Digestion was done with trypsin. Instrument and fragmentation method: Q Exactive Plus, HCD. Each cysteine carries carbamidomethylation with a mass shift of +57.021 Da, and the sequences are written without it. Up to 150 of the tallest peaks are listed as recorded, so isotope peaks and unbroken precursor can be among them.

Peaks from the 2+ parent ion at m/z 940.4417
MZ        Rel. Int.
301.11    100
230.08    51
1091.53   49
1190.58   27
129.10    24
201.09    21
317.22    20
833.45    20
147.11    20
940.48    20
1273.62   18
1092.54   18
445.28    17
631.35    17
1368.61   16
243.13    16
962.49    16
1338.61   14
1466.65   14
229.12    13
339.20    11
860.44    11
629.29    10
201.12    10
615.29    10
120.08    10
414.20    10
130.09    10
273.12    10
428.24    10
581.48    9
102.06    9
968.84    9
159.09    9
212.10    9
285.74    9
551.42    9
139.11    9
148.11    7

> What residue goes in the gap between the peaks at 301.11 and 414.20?
Taking the difference yields 113.09, in agreement with leucine or isoleucine (L/I), residue mass 113.08.

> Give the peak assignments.
147.11 y1, 317.22 y3, 445.28 y4, 631.35 y5, 833.45 y7, 962.49 y8, 1091.53 y9, 230.08 b2, 301.11 b3, 414.20 b4, 129.10 y1-H2O, 130.09 y1-NH3, 428.24 y4-NH3, 273.12 a3, 201.12 VE-CO internal, 229.12 VE internal, 243.13 LE internal, 102.06 Imm-E, 159.09 Imm-W, 1092.54 y9 isotope

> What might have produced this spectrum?
#1 NDALEM[Oxidation]VEETTWQGLK [0.99]

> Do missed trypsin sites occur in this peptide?
No missed sites.

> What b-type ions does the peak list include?
b2, b3 and b4.

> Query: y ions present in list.
y1, y3, y4, y5, y7, y8 and y9.